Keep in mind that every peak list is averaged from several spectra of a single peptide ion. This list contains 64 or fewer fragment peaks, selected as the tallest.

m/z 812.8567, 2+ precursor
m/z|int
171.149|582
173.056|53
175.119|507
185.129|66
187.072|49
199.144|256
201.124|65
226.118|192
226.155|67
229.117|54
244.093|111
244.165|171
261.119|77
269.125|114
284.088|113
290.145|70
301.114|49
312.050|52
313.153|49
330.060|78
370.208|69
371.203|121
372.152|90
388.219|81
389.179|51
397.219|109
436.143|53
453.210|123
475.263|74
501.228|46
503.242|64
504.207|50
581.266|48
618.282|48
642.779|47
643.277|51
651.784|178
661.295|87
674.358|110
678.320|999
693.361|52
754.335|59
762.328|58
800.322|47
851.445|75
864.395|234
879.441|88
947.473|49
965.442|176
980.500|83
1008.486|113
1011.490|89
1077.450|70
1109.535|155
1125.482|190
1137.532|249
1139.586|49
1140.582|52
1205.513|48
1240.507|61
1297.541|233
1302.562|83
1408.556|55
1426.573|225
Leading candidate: VVEGDC[Carbamidomethyl]TWPQYDR
Estimated probability: 99%
PTMs: carbamidomethylation on C6
Chemical formula: C70H101N19O24S
Calculated mass: 1623.6988 Da
Explained intensity: 55%
From protein: Uncharacterized protein YggC (yggC, P11664)
Position in protein: 118-130
Species: Escherichia coli
Residues the ladder does not order: none
Fragment matches: 175.12 y1 | 290.15 y2 | 453.21 y3 | 581.27 y4 | 678.32 y5 | 864.40 y6 | 965.44 y7 | 1125.48 y8 | 1240.51 y9 | 1297.54 y10 | 1426.57 y11 | 199.14 b2 | 661.30 y5-NH3 | 1408.56 y11-H2O | 171.15 a2 | 173.06 GD internal | 187.07 EG internal | 201.12 VE-CO internal | 226.12 PQ internal | 229.12 VE internal | 389.18 PQY internal | 504.21 PQYD internal

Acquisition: Organism(s): Escherichia coli. The technique used to fragment the peptides was HCD.